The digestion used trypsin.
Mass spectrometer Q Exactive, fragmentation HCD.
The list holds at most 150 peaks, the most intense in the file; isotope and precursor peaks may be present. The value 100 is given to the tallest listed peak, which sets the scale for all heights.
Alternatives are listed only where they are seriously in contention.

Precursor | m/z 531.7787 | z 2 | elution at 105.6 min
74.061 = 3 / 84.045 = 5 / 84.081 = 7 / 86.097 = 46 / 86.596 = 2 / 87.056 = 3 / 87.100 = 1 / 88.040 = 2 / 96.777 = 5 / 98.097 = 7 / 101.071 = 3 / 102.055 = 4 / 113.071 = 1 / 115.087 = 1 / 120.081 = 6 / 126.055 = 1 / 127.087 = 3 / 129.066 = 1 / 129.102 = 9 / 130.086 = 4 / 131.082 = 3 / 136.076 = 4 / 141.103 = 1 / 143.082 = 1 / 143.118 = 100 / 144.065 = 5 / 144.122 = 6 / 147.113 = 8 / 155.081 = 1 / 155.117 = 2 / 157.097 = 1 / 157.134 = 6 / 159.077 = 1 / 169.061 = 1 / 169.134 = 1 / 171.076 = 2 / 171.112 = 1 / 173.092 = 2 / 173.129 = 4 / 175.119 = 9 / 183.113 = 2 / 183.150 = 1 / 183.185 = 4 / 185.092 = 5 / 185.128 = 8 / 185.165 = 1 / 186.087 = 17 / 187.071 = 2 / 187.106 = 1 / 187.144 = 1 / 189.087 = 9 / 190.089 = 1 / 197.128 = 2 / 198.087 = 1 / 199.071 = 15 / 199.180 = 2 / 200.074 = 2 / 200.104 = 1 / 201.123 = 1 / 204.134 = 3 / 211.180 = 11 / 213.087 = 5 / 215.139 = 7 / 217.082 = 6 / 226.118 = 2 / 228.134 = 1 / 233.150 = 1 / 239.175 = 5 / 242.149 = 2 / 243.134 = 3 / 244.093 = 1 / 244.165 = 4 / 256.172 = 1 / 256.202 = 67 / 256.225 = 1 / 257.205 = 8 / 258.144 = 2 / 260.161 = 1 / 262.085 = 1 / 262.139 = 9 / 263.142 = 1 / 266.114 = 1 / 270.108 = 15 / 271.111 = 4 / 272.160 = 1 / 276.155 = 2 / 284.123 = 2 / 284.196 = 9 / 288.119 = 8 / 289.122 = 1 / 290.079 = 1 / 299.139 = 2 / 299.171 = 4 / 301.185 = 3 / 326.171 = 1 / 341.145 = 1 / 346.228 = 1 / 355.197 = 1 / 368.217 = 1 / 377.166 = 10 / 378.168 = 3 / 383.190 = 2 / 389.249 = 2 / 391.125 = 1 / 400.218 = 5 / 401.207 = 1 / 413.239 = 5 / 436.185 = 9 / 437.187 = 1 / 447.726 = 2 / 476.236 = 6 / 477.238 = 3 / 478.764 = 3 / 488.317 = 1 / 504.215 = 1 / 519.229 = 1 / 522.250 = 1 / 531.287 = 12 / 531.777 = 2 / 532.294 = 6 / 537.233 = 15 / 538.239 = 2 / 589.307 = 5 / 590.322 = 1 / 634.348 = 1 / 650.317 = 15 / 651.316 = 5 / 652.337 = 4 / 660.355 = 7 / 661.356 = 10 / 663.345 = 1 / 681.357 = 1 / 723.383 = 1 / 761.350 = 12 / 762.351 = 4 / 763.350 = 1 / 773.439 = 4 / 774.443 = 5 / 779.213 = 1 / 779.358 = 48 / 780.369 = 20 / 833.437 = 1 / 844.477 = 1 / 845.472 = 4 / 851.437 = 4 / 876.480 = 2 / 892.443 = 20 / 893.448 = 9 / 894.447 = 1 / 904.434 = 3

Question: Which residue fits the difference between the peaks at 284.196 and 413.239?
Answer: The interval measures 129.043 and matches glutamate (E), residue mass 129.043.

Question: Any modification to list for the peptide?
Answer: Yes. Reportable: carbamidomethylation on the N-terminus and carbamidomethylation on C6.

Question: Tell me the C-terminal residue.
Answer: K (lysine).

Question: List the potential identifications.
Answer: [Carbamidomethyl]-LLELTC[Carbamidomethyl]EK
ID confidence: highly likely, 85%

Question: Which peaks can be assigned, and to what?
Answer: 147.113 [y1], 276.155 [y2], 436.185 [y3], 537.233 [y4], 650.317 [y5], 779.358 [y6], 892.443 [y7], 171.112 [b1], 284.196 [b2], 413.239 [b3], 129.102 [y1-H2O], 130.086 [y1-NH3], 258.144 [y2-H2O], 761.350 [y6-H2O], 143.118 [a1], 256.202 [a2], 531.777 [precursor++], 187.144 [int LT-CO], 197.128 [int LT-H2O], 215.139 [int LT], 243.134 [int LE], 262.085 [int TC[Carbamidomethyl]], 290.079 [int C[Carbamidomethyl]E], 391.125 [int TC[Carbamidomethyl]E], 504.215 [int ELTC[Carbamidomethyl]], 74.061 [imm. T], 84.045 [imm. E-H2O], 84.081 [imm. K-NH3], 86.097 [imm. L/I], 102.055 [imm. E], 87.100 [imm. L/I isotope], 144.122 [a1 isotope], 257.205 [a2 isotope], 437.187 [y3 isotope], 538.239 [y4 isotope], 651.316 [y5 isotope], 762.351 [y6-H2O isotope], 763.350 [y6-H2O 2nd isotope], 780.369 [y6 isotope], 893.448 [y7 isotope], 894.447 [y7 2nd isotope]

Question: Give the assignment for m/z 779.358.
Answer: The signal at m/z 779.358 corresponds to y6, namely the last 6 residues (ELTCEK), charge 1+.